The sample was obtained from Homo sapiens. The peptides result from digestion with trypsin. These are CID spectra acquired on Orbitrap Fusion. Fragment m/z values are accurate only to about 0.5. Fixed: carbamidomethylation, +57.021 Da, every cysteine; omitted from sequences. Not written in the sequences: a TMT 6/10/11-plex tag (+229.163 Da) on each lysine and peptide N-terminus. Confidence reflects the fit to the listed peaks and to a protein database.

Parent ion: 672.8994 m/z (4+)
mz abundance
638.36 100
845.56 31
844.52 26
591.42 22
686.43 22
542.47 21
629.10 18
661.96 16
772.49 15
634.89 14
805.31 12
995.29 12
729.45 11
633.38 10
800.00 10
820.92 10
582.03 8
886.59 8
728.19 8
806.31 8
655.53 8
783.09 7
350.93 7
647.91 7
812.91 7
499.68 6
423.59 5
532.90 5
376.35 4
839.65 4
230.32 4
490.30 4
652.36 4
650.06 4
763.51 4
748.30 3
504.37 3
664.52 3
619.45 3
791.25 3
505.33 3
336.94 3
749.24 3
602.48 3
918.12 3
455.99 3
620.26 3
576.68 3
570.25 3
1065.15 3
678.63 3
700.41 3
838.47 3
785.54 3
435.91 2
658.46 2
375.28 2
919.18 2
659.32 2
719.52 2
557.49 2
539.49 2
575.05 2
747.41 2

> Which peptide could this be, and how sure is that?
LKPIKPMQFLGDEETVR
Est. probability: 99%

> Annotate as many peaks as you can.
b9^3+ = 591.42 | b12^3+ = 686.43 | b8^3+ = 542.47 | b10^3+ = 629.10 | b14^3+ = 772.49 | b5^2+ = 634.89 | y7 = 805.31 | y15^2+ = 995.29 | b13^3+ = 729.45 | y5 = 633.38 | y7 isotope = 806.31 | y6 = 748.30 | y4 = 504.37 | b2 = 700.41 | y3 = 375.28

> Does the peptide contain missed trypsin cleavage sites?
None.